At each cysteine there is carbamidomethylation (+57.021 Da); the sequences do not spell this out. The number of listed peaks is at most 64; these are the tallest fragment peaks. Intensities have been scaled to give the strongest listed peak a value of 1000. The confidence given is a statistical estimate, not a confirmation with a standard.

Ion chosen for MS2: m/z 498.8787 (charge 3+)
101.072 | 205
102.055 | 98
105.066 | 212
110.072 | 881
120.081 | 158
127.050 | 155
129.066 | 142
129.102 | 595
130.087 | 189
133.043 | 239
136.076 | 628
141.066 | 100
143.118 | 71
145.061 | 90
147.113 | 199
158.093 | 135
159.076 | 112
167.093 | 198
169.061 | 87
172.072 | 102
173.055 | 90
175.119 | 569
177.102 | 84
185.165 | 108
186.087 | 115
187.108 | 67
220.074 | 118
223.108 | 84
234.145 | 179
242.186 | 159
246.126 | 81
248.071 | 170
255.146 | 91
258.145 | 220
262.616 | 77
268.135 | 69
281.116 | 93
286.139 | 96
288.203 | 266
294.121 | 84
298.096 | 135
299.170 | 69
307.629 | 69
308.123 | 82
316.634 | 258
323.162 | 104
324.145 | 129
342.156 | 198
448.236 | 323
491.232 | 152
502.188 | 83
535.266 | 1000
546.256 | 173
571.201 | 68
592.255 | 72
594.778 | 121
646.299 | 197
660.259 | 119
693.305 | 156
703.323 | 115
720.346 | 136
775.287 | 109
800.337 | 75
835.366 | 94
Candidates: {"GFHCSADGQSCIR": "high, 99%"}
Molecular formula: C59H91N21O21S2
Monoisotopic mass: 1493.6140 Da
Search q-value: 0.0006
Protein match: Progranulin (PAL_GLEAN10004241, L5KTN6)
Protein's organism: Pteropus alecto
Peak labels: 535.266 -> y4, 110.072 -> H immonium, 175.119 -> y1, 448.236 -> y3, 288.203 -> y2, 133.043 -> C(cam) immonium, 101.072 -> Q immonium, 342.156 -> b3, 646.299 -> y5-17, 248.071 -> int CS, 120.081 -> F immonium, 720.346 -> y6, 298.096 -> int HC, 158.093 -> y1-17, 324.145 -> b3-18, 660.259 -> b6, 220.074 -> int CS-28, 703.323 -> y6-17, 186.087 -> int GQ, 159.076 -> int SA, 775.287 -> b7, 323.162 -> y5-18^2+, 141.066 -> int SA-18, 835.366 -> y7, 173.055 -> int DG, 145.061 -> int DG-28, 177.102 -> a2, 502.188 -> b4, 268.135 -> y4^2+, 571.201 -> b5-18

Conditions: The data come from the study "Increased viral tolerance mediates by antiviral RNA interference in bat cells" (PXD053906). The material is from Pteropus alecto. Sample details: strain: PaKi (bat kidney cell line); material: cell lysate immunoprecipitate; treatment: Sindbis virus (SINV-GFP) infection; dose: MOI 0.5; time: 24 h post infection; extract: J2 anti-dsRNA antibody pull-down. Digestion protease: trypsin. The spectra come from Q Exactive HF, and fragmentation was by HCD.